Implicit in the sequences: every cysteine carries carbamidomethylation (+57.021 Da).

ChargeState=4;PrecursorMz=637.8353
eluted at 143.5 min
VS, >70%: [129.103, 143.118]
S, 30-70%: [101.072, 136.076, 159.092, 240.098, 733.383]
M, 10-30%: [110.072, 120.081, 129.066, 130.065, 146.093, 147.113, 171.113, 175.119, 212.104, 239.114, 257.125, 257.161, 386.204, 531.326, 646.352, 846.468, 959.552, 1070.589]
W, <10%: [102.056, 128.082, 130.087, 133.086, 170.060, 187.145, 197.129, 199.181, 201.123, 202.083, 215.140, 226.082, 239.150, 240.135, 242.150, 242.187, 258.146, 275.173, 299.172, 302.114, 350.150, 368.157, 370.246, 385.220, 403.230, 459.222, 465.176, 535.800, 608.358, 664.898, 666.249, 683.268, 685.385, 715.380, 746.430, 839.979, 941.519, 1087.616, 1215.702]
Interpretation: GLQQQNSDWYLKQLLSDKQQK
Confidence: 0.99
Molecular formula: C112H178N32O36 | Calculated mass: 2547.3082 Da | Precursor error: +1.5 ppm | Cleavages seen: 14 of 20 | Order taken from the database: G1-L2, Q4-W9
Peak assignments: 101.072 is imm(Q) | 129.103 is y1-H2O | 130.087 is y1-NH3 | 136.076 is imm(Y) | 143.118 is a2 | 147.113 is y1 | 159.092 is imm(W) | 171.113 is b2 | 201.123 is int LS | 202.083 is int NS | 242.150 is int LQ | 242.187 is int LK | 257.125 is int QQ | 257.161 is y2-H2O | 258.146 is y2-NH3 | 275.173 is y2 | 299.172 is b3 | 302.114 is int DW | 350.150 is int WY | 370.246 is int LKQ | 385.220 is y3-H2O | 386.204 is y3-NH3 | 403.230 is y3 | 459.222 is int SDKQ | 465.176 is int DWY | 531.326 is y4 | 535.800 is y9-NH3++ | 608.358 is y10++ | 646.352 is y5 | 664.898 is y11++ | 715.380 is y6-H2O | 733.383 is y6 | 746.430 is y12++ | 846.468 is y7 | 959.552 is y8 | 1070.589 is y9-NH3 | 1087.616 is y9 | 1215.702 is y10

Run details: organism=Homo sapiens. Recorded for this sample: material: peripheral blood mononuclear cells; treatment: inflammatory stimulation; extract: cytoplasmic protein fraction; method: Q Exactive, shotgun LC-MS/MS. The protease here was trypsin. Fragmentation mode: HCD.